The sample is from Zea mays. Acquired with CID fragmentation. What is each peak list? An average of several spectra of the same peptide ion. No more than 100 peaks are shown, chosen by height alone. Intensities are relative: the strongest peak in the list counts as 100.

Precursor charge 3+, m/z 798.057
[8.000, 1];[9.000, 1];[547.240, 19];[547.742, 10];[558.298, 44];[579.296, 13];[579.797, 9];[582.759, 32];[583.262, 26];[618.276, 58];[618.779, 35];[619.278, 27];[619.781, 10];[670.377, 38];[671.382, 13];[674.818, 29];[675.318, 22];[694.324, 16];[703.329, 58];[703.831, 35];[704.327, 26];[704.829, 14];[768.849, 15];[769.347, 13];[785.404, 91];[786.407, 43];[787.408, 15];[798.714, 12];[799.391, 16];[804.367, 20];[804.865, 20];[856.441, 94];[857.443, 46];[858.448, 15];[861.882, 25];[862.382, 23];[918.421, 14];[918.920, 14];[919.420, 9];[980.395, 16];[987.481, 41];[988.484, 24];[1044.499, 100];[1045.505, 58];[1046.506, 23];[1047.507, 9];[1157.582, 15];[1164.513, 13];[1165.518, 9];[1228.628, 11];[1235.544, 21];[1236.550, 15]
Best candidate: VDKETM(ox)EMLAALGMADLPGVER
Confidence: low
Could also be: VDKETMEM(ox)LAALGMADLPGVER - low
Peaks accounted for under the best match:
670.377,y6
785.404,y7
856.441,y8
987.481,y9
1044.499,y10
1157.582,y11
579.296,y11 2+
1228.628,y12
980.395,b8
547.240,b9 2+
1164.513,b10
582.759,b10 2+
1235.544,b11
618.276,b11 2+
674.818,b12 2+
703.329,b13 2+
768.849,b14 2+
804.367,b15 2+
861.882,b16 2+
918.421,b17 2+
694.324,b13-H2O 2+
547.742,b9 2+ isotope
579.797,y11 2+ isotope
583.262,b10 2+ isotope
618.779,b11 2+ isotope
619.278,b11 2+ 2nd isotope
619.781,b11 2+ 3rd isotope
671.382,y6 isotope
675.318,b12 2+ isotope
703.831,b13 2+ isotope
704.327,b13 2+ 2nd isotope
704.829,b13 2+ 3rd isotope
769.347,b14 2+ isotope
786.407,y7 isotope
787.408,y7 2nd isotope
804.865,b15 2+ isotope
857.443,y8 isotope
858.448,y8 2nd isotope
862.382,b16 2+ isotope
918.920,b17 2+ isotope
919.420,b17 2+ 2nd isotope
988.484,y9 isotope
1045.505,y10 isotope
1046.506,y10 2nd isotope
1047.507,y10 3rd isotope
1165.518,b10 isotope
1236.550,b11 isotope